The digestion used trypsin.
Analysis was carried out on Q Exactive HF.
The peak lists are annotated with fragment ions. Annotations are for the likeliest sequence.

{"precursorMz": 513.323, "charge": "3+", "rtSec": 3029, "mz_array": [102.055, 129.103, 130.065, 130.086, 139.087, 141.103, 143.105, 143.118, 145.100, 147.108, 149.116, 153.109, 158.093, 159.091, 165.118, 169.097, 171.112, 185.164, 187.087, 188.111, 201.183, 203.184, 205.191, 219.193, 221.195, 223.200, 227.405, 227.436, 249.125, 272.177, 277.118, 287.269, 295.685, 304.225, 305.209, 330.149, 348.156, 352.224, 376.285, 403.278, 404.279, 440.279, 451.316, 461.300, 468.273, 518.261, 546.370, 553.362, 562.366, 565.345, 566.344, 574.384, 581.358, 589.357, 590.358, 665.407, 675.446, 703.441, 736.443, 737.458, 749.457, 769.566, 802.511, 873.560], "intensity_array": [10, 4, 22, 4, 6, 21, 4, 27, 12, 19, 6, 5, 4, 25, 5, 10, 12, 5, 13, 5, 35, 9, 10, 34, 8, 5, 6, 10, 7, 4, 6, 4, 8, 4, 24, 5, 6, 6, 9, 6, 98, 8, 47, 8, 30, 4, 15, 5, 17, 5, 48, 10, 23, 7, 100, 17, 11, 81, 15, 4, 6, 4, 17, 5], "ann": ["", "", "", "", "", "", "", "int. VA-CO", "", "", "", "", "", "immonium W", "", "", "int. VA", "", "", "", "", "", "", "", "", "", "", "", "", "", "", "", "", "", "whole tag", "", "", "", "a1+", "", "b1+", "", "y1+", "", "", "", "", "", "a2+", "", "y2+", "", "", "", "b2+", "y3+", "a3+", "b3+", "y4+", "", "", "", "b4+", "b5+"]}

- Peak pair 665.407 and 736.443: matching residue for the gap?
  They sit 71.036 apart, and that matches alanine (A) (residue mass 71.037).

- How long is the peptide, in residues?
  Residues: 8.

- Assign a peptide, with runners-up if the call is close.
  {"(itraq8)-VWLVAVDK(itraq8)": "99%"}

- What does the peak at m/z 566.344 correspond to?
  m/z 566.344 is y2+: the last 2 residues (DK), charge 1+.

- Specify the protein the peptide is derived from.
  Complement C3 (C3, A0A452DX18), residues 592 to 599.

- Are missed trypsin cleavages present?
  There are none.

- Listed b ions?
  b1, b2, b3, b4 and b5.